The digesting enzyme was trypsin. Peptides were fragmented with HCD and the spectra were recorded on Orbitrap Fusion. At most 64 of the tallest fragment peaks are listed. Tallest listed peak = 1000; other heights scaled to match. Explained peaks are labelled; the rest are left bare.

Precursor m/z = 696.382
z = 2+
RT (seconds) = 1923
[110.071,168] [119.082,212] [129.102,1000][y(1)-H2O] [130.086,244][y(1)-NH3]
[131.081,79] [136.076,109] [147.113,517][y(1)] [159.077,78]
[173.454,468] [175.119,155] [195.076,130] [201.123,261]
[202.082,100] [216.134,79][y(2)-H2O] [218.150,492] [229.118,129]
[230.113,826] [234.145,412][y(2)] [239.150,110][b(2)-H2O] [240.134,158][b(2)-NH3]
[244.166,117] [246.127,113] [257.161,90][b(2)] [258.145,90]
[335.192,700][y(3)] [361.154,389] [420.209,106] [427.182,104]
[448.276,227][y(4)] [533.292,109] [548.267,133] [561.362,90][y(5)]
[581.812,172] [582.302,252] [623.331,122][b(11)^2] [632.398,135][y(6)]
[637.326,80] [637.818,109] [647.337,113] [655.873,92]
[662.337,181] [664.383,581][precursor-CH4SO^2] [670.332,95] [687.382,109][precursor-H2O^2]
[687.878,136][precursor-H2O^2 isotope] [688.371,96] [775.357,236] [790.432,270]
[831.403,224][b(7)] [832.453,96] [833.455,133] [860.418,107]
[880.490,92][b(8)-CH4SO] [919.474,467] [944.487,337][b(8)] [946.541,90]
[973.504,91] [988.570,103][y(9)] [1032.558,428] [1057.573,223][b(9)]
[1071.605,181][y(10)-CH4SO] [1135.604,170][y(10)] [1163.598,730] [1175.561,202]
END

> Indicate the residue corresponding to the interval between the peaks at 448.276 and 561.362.
The gap amounts to 113.086; the matching residue is leucine or isoleucine (L/I) at residue mass 113.084.

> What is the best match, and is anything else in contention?
KQM[Oxidation]ENLALITSK (prob. 0.99)
Likely also present: TQMIEKELSDAK (2+, m/z 696.86): y(2) 218.150, b(2) 230.113, b(3) 361.154, y(4) 420.209, y(5) 533.292, y(6) 662.337, y(7) 790.432, b(7) 860.418, y(8) 919.474, b(8) 973.504, y(9) 1032.558, y(10) 1163.598, b(10) 1175.561